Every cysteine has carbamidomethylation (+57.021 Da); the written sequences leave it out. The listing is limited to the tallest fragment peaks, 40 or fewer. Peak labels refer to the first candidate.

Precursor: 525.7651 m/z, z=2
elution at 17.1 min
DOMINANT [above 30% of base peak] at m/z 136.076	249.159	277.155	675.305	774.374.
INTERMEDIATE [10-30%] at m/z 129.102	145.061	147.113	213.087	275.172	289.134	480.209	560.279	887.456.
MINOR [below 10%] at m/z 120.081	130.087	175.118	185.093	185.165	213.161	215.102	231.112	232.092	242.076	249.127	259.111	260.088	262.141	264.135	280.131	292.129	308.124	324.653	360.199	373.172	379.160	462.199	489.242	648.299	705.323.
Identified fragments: 175.118: y1 +R, 360.199: y3 +QG, 489.242: y4 +E, 560.279: y5 +A, 675.305: y6 +D, 774.374: y7 +V, 887.456: y8 +L, 277.155: b2 +YL, 249.159: a2, 185.165: LV-CO internal, 213.161: LV internal, 215.102: VD internal, 136.076: immonium Y
Top candidate: YLVDAEQGR
Estimated probability: 99%
Modifications: none; Share of listed intensity explained: 66%; Bonds covered: 7 of 8; Species: Rattus norvegicus; Neutral mass: 1049.516 Da; Cleavage: one end was not made by the enzyme; Order not fixed by the main ion series: Q7-G8

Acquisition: In terms of species, the sample is from Rattus norvegicus. Sample conditions: material: decellularized polycaprolactone fiber reinforced biotube. Enzyme used for proteolysis: trypsin. Instrument: Orbitrap Fusion (fragmentation by HCD).